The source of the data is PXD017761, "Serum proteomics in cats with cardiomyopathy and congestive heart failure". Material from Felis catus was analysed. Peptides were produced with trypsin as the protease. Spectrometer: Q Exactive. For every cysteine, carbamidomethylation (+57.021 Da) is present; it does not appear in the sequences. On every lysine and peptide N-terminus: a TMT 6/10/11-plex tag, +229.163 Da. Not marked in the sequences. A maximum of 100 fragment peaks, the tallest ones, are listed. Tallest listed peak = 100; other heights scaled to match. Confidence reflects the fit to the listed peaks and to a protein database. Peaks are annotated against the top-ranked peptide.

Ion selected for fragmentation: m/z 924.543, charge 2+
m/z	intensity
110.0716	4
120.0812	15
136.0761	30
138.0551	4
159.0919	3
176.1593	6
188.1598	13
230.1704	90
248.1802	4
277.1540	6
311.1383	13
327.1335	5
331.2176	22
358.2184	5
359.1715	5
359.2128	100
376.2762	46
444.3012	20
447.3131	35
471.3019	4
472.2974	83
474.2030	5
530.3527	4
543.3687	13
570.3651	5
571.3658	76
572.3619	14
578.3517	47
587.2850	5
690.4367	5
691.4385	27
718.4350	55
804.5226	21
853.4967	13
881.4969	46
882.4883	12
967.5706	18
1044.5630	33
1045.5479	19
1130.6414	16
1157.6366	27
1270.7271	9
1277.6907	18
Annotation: 120.0812 -> imm. F | 136.0761 -> imm. Y | 230.1704 -> cleaved tag | 277.1540 -> internal-YL | 311.1383 -> internal-FY | 327.1335 -> internal-YY | 331.2176 -> a1+ | 358.2184 -> internal-LIM | 359.2128 -> b1+ | 376.2762 -> y1+ | 444.3012 -> a2+ | 447.3131 -> y2+ | 472.2974 -> b2+ | 474.2030 -> internal-FYY | 543.3687 -> a3+ | 571.3658 -> b3+ | 578.3517 -> y3+ | 587.2850 -> internal-FYYL | 690.4367 -> a4+ | 691.4385 -> y4+ | 718.4350 -> b4+ | 804.5226 -> y5+ | 853.4967 -> a5+ | 881.4969 -> b5+ | 1044.5630 -> b6+ | 1130.6414 -> y7+ | 1157.6366 -> b7+ | 1270.7271 -> b8+
Proposed peptides: {"ELVFYYLIMAK": "99%"}
Modified residues: only the fixed ones
Molecular formula: C85[13C]8H144N14[15N]2O20S
Calculated monoisotopic mass: 1847.0673 Da
Intensity explained: 87%
Backbone bonds with an ion: 10 of 10
Precursor neutral mass: 1847.071 Da
Residues whose order the peaks leave open: none